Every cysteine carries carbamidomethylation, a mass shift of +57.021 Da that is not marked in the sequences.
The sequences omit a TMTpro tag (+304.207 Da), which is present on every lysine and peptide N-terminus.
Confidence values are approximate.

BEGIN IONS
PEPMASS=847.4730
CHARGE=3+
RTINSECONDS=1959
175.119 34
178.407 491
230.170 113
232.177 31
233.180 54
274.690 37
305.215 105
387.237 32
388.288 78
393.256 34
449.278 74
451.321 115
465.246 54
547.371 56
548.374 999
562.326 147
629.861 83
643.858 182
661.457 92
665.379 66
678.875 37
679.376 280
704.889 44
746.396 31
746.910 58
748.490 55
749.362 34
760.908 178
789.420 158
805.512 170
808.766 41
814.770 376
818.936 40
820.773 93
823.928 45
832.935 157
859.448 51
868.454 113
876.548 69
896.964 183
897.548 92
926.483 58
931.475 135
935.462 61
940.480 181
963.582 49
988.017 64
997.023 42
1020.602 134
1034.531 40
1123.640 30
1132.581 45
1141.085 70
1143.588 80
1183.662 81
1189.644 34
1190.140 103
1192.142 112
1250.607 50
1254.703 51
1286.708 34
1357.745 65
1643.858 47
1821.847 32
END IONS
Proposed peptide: CKPEYAYGSAGSLPK
Estimated confidence: confident, 99%
Modifications: only the fixed ones; Error: +1.8 ppm; Share of listed intensity explained: 63%; Observed mass: 2539.397 Da; Specificity: one end was not made by the enzyme; Order not shown by the fragments: P3-E4
Peak annotations:
| m/z | ion |
|---|---|
| 274.690 | y2++ |
| 305.215 | cleaved tag |
| 449.278 | b2++ |
| 451.321 | y1+ |
| 465.246 | b1+ |
| 548.374 | y2+ |
| 562.326 | b4++ |
| 643.858 | b5++ |
| 661.457 | y3+ |
| 679.376 | b6++ |
| 748.490 | y4+ |
| 760.908 | b7++ |
| 789.420 | b8++ |
| 805.512 | y5+ |
| 823.928 | b9-H2O++ |
| 832.935 | b9++ |
| 859.448 | b10-H2O++ |
| 868.454 | b10++ |
| 876.548 | y6+ |
| 896.964 | b11++ |
| 897.548 | b2+ |
| 931.475 | b12-H2O++ |
| 940.480 | b12++ |
| 963.582 | y7+ |
| 988.017 | b13-H2O++ |
| 997.023 | b13++ |
| 1020.602 | y8+ |
| 1123.640 | b4+ |
| 1183.662 | y9+ |
| 1254.703 | y10+ |
| 1286.708 | b5+ |
| 1357.745 | b6+ |
| 1643.858 | y13+ |

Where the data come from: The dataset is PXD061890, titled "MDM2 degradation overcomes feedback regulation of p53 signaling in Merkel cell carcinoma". The biological material was derived from Homo sapiens. Proteins were subjected to digestion with trypsin. These are HCD spectra acquired on Orbitrap Fusion Lumos.